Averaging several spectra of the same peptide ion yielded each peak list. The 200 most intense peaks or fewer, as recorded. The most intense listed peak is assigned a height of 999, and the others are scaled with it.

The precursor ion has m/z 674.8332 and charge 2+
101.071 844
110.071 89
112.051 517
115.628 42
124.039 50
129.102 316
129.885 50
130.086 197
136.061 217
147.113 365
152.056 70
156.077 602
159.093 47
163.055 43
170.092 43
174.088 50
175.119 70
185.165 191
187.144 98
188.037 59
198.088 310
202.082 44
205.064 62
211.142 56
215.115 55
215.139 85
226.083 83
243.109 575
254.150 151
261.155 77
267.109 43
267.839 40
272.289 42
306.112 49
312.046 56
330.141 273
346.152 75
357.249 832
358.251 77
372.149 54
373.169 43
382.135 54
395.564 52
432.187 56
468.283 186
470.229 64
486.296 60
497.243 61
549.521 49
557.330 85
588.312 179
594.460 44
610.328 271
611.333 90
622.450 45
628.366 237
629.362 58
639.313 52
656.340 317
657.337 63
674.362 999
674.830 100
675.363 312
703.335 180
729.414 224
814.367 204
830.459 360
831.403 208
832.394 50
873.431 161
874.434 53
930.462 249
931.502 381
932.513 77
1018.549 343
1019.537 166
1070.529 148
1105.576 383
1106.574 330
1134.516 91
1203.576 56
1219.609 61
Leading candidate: (cm)-ANSSTTTAAEPLK, probability 99%
Modifications: carboxymethylation on the N-terminus
Elemental formula: C55H93N15O24
Intensity explained: 35%
From protein: Phosphate acetyltransferase (pta, P0A9M8)
Residues: 59-71
Protein's organism: Escherichia coli
Stretches of unproven order: P11-L12
Fragment assignments:
ion	m/z
y1 +K	147.113
y3 +PL	357.249
y4 +E	486.296
y5 +A	557.330
y6 +A	628.366
y7 +T	729.414
y8 +T	830.459
y9 +T	931.502
y10 +S	1018.549
y11 +S	1105.576
y12 +N	1219.609
y1-H2O	129.102
y1-NH3	130.086
y4-H2O	468.283
b2-H2O	226.083
precursor^2	674.830
internal TAAE	373.169
y3+i	358.251
y6+i	629.362
y9+i	932.513
y10+i	1019.537
y11+i	1106.574

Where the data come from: Origin (species): Escherichia coli. Dissociation method: HCD.